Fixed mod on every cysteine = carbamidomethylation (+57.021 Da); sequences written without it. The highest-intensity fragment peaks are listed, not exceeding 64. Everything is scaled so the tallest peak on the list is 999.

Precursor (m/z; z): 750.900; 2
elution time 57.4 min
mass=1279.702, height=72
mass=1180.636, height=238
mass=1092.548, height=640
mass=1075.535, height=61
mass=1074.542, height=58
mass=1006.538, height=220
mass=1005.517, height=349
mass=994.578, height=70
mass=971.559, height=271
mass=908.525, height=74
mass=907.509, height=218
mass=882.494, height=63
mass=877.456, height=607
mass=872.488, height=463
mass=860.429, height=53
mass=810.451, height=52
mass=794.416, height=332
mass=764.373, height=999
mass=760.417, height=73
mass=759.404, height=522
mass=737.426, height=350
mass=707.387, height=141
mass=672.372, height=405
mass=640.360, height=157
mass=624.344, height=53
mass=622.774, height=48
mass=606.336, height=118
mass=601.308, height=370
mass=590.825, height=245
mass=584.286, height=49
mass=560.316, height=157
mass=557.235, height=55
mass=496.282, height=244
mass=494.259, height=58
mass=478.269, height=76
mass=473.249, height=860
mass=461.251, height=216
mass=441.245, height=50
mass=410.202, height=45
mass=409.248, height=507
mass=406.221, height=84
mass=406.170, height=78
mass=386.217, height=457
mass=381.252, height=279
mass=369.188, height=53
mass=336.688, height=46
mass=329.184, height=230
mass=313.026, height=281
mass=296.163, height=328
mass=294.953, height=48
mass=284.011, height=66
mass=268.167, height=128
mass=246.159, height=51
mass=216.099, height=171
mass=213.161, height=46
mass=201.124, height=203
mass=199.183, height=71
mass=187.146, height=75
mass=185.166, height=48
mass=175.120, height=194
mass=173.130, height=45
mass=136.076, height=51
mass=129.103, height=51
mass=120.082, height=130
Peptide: [Gln->pyro-Glu]-QAILSQLYQSPNR
Confidence: tentative
Alternatives: [Gln->pyro-Glu]-QALLSQLYQSPNR (tentative)
Observed mass: 1499.785 Da
Labelled peaks for the leading candidate:
  764.373 y(6)
  473.249 y(4)
  1092.548 y(9)
  877.456 y(7)
  409.248 b(4)
  386.217 y(3)
  601.308 y(5)
  737.426 b(7)
  1005.517 y(8)
  296.163 b(3)
  381.252 a(4)
  496.282 b(5)
  329.184 int LSQ
  201.124 int LS
  175.120 y(1)
  216.099 int SQ
  268.167 a(3)
  478.269 b(5)-H2O
  494.259 y(8)-H2O 2+
  1074.542 y(9)-H2O
  860.429 y(7)-NH3
  369.188 y(3)-NH3
  624.344 b(6)
  136.076 immonium Y
  584.286 y(5)-NH3
  173.130 int LS-CO

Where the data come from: Species of origin: Homo sapiens. The fragments were produced by HCD.